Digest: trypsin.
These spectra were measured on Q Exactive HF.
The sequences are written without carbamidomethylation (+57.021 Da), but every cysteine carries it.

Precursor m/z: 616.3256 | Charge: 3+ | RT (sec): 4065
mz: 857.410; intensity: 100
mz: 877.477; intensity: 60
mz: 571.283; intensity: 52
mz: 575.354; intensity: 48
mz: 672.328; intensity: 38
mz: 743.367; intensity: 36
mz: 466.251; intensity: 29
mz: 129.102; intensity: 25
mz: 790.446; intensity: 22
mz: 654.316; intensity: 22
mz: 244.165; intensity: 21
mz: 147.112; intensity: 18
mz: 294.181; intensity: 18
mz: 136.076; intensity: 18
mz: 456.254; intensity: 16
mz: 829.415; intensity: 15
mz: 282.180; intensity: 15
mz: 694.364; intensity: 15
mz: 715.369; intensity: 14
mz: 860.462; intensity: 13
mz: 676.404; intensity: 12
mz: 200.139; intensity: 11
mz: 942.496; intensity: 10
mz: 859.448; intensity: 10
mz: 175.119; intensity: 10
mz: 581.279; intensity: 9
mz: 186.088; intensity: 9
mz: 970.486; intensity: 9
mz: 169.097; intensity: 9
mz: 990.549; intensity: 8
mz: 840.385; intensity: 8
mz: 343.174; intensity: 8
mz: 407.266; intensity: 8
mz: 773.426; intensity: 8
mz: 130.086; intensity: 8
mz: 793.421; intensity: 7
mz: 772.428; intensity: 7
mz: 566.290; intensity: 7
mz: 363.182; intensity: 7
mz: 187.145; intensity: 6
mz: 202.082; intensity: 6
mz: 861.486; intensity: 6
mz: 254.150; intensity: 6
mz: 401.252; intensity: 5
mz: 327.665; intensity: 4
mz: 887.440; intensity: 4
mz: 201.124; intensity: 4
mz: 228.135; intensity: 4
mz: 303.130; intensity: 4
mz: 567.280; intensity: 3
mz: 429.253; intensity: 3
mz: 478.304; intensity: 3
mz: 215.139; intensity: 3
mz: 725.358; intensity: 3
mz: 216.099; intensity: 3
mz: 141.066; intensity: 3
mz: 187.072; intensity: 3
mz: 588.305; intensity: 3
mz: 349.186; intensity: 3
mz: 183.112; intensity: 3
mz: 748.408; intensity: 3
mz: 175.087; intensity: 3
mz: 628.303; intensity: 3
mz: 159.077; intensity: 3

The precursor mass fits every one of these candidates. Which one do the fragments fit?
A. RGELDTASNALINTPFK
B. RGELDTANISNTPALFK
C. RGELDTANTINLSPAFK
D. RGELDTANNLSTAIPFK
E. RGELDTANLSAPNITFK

It's B: RGELDTANISNTPALFK. b and y ions with a match: 7 for A, 16 for B, 10 for C, 11 for D and 12 for E.

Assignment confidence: very high, 99%
Fragment assignments: 857.410 -> b8; 877.477 -> y8; 571.283 -> b5; 575.354 -> y5; 672.328 -> b6; 743.367 -> b7; 129.102 -> y1-H2O; 790.446 -> y7; 654.316 -> b6-H2O; 147.112 -> y1; 294.181 -> y2; 456.254 -> b4; 829.415 -> a8; 282.180 -> int PAL; 715.369 -> a7; 860.462 -> y8-NH3; 676.404 -> y6; 200.139 -> int NI-CO; 942.496 -> a9; 186.088 -> int AN; 970.486 -> b9; 169.097 -> int PA; 990.549 -> y9; 840.385 -> b8-NH3; 343.174 -> b3; 407.266 -> y3; 773.426 -> y7-NH3; 130.086 -> y1-NH3; 772.428 -> y7-H2O; 363.182 -> b7-H2O++; 202.082 -> int SN; 327.665 -> b6-H2O++; 201.124 -> int IS; 228.135 -> int NI; 303.130 -> int SNT; 429.253 -> int PALF; 478.304 -> y4; 725.358 -> b7-H2O; 216.099 -> int NT; 187.072 -> int GE; 183.112 -> int IS-H2O; 628.303 -> b12-NH3++; 159.077 -> int GE-CO